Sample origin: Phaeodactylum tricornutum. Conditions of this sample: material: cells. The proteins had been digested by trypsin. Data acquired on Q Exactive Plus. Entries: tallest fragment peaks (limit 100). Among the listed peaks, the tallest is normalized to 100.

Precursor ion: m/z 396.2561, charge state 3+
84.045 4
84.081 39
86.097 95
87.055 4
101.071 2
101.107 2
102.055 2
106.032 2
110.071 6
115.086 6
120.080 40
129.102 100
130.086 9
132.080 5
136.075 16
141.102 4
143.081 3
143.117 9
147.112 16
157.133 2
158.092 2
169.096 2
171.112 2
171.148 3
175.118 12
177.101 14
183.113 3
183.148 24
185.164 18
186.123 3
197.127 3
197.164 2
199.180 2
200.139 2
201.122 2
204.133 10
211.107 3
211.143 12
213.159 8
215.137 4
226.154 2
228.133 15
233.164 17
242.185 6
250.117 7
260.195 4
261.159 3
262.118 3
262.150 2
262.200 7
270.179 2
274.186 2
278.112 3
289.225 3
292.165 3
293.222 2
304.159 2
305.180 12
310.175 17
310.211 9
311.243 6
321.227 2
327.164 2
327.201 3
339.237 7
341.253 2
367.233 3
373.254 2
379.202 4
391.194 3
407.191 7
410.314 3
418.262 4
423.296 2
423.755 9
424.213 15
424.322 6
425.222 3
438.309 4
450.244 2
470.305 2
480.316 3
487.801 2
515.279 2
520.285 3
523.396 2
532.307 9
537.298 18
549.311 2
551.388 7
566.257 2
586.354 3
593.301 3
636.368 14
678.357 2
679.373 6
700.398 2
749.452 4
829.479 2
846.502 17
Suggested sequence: VLKPIVLNYK [0.99]
Modified residues: none; Monoisotopic mass: 1185.7485 Da; Error: -1.7 ppm; Intensity explained: 58%; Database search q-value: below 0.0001; From protein: Phenylalanine--tRNA ligase beta subunit, chloroplastic (pheT, A0T0H4); Location: 301-310; Measured neutral mass: 1185.746 Da; Order not fixed by the main ion series: V1-L2
Fragment matches: y1 at 147.112, y2 at 310.175, y3 at 424.213, y4 at 537.298, y5 at 636.368, y6 at 749.452, y7 at 846.502, y7 2+ at 423.755, y8 2+ at 487.801, b2 at 213.159, b3 at 341.253, b4 at 438.309, b5 at 551.388, y1-H2O at 129.102, y1-NH3 at 130.086, y2-H2O at 292.165, y3-NH3 at 407.191, y7-NH3 at 829.479, b4-NH3 2+ at 211.143, a2 at 185.164, a5 at 523.396, PIV internal at 310.211, VLN internal at 327.201, LKP internal at 339.237, LNY internal at 391.194, PIVL internal at 423.296, PIVLNY internal at 700.398, imm K-NH3 at 84.081, imm L/I at 86.097, imm N at 87.055, imm K at 101.107, imm Y at 136.075